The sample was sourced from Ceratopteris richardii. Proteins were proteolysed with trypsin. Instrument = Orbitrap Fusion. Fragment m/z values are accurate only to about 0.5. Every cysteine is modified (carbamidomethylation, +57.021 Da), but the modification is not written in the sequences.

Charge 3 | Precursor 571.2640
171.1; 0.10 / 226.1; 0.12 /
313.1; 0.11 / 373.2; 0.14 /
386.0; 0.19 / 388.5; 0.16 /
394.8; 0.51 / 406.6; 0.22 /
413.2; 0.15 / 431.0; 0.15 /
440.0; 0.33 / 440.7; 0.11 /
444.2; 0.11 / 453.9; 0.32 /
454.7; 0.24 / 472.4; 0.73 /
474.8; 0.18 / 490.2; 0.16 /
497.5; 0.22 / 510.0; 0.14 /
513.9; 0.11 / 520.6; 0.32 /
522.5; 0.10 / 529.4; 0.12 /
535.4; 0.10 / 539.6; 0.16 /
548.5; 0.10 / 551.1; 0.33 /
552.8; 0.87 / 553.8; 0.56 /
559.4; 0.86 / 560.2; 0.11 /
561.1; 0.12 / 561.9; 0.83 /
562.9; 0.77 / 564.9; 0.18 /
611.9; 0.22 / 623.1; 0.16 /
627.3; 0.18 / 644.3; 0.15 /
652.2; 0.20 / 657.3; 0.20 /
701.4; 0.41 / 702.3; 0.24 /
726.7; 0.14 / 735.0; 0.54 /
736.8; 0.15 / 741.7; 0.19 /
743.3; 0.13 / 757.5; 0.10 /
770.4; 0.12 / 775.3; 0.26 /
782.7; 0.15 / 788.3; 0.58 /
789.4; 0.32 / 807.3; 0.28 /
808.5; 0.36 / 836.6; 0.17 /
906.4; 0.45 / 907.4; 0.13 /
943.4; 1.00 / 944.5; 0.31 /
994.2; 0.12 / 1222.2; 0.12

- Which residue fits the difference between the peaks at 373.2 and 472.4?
  The gap comes to 99.2. The residue that fits is valine (V), residue mass 99.1.

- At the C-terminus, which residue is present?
  Lysine (K)

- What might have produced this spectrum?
  ENSEEHVVSGDGVPEK (very high)

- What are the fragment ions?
  373.2 y3
472.4 y4
529.4 y5
644.3 y6
701.4 y7
788.3 y8
394.8 y8 2+
444.2 y9 2+
735.0 y14 2+
413.2 b7 2+
226.1 b2-H2O
313.1 b3-H2O
807.3 b7-H2O
453.9 b8-H2O 2+
497.5 b9-H2O 2+
611.9 b12-H2O 2+
627.3 y12 2+ or y6-NH3
789.4 y8 isotope

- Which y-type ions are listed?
  y3, y4, y5, y6, y7, y8, y9 and y14.